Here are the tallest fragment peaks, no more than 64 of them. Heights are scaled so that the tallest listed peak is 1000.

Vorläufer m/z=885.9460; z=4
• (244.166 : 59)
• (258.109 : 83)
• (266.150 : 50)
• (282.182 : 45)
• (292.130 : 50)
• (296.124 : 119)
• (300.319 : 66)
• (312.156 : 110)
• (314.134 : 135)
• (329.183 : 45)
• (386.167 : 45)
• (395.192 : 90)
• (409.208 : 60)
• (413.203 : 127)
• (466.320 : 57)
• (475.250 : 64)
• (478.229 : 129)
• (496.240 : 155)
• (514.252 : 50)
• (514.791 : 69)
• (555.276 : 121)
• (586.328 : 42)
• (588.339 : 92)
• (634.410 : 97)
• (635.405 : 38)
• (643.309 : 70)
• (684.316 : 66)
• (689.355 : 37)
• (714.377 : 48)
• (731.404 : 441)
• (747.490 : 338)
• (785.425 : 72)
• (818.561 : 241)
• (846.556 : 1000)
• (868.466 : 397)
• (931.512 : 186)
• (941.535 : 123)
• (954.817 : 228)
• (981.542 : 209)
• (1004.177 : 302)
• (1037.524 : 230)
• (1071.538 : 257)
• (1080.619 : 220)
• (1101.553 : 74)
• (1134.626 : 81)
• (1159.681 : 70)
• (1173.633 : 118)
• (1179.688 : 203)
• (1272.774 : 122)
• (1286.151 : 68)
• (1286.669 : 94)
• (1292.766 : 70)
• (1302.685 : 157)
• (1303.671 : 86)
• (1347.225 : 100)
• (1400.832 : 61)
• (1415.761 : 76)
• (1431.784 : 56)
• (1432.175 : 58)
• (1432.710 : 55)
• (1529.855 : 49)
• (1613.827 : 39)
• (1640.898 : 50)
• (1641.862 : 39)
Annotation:
- 475.250: y4
- 588.339: y5
- 931.512: y8
- 1173.633: y10
- 1302.685: y11
- 1415.761: y12
- 1286.151: y21++
- 954.817: y23+++
- 1037.524: y25+++
- 329.183: y3-H2O
- 312.156: b3-H2O
- 413.203: b4-H2O
- 514.252: b5-H2O
Best candidate: ESLTTFYQEQIQERDEKIEELETLLQEAK
Confidence: 0.90
Elemental formula: C154H246N38O57
Calculated monoisotopic mass: 3539.7519 Da
Precursor mass error: +0.8 ppm
Bond coverage: 9 of 28
From protein: Kinesin-like protein KIF20A (Kif20a, P97329)
Residues: 630-658
Protein's organism: Mus musculus
Order not fixed by the main ion series: E1-T4, T5-F6, Y7-Q8, E9-K17, E20-L21, E22-L24, Q26-K29

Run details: Species of origin: Mus musculus. The sample: material: nuclear extract; extract: GFP-trap immunoprecipitate. Proteins were cut into peptides with trypsin. Instrument: Q Exactive HF-X (fragmentation by HCD).